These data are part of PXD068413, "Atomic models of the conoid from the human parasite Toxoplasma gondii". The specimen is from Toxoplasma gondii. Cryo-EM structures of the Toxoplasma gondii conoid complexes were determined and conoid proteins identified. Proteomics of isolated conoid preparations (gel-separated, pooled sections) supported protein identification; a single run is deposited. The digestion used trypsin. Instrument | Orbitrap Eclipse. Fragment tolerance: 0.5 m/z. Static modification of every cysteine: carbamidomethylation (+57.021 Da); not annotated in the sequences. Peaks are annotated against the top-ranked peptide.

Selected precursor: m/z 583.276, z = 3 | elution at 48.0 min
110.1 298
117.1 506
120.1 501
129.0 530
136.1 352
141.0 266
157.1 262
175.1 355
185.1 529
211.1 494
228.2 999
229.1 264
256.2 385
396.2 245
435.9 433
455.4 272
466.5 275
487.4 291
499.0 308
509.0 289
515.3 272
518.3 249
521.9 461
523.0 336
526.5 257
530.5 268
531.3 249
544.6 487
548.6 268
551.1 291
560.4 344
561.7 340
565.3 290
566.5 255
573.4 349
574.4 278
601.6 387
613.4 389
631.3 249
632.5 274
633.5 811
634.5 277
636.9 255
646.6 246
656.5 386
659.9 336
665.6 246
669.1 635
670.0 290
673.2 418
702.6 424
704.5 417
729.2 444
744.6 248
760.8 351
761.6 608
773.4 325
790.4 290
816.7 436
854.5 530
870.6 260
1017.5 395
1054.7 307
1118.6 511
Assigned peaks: 175.1 y1 +R; 565.3 y4 +DM[Oxidation]K; 854.5 y6 +CE; 1017.5 y7 +Y; 1118.6 y8 +T; 633.5 y9²⁺ +F; 669.1 y10²⁺ +A; 704.5 y11²⁺ +A; 760.8 y12²⁺ +L; 228.2 b2 +VQ; 1054.7 b9; 157.1 y1-H2O; 613.4 b6-NH3; 120.1 F immonium; 136.1 Y immonium
Plausible peptides:
  VQLAAFTYCEDM[Oxidation]KR (confidence 0.99)
Modified residues: oxidation on M12
Monoisotopic mass: 1746.8069 Da
Share of listed intensity explained: 30%
Bonds covered: 10 of 13
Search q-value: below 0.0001
Protein match: Uncharacterized protein (TGME49_235340, S8EWI7)
Protein positions: 320-333
Taxon: Toxoplasma gondii
Measured neutral mass: 1746.806 Da
Order taken from the database: V1-Q2, D11-K13